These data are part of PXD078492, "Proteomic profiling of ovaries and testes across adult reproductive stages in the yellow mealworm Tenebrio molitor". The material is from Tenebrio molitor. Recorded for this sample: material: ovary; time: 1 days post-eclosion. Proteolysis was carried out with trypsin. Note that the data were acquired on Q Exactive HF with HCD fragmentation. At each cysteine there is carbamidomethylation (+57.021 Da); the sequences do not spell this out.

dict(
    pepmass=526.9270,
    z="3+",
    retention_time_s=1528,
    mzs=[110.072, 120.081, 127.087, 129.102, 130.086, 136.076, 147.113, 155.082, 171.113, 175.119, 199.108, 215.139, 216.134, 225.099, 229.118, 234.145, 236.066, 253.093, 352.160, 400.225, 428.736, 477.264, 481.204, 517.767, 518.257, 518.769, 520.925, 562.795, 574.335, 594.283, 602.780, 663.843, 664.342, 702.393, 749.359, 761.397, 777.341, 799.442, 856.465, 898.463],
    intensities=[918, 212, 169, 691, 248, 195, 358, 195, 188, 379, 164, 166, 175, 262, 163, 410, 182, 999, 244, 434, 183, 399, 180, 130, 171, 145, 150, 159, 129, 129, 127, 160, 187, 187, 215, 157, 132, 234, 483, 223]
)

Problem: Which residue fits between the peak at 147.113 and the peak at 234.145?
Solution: gap=87.032; residue=serine (S); residue mass=87.032

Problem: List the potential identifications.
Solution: DHVEISHNYHLSK, very strong, 99%

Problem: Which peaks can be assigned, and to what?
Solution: 253.093 = b2 | 110.072 = Imm-H | 129.102 = y1-H2O | 234.145 = y2 | 147.113 = y1 | 225.099 = a2 | 130.086 = y1-NH3 | 352.160 = b3 | 136.076 = Imm-Y | 664.342 = y11++ isotope | 481.204 = b4 | 216.134 = y2-H2O | 229.118 = int. VE | 663.843 = y11++ | 761.397 = y6 | 520.925 = precursor-H2O+++ | 594.283 = b5
Probable second peptide in the scan: TPGPGAQSALR (2+, m/z 527.79): 175.119 = y1 | 199.108 = b2 | 574.335 = y5 | 702.393 = y7 | 799.442 = y8 | 856.465 = y9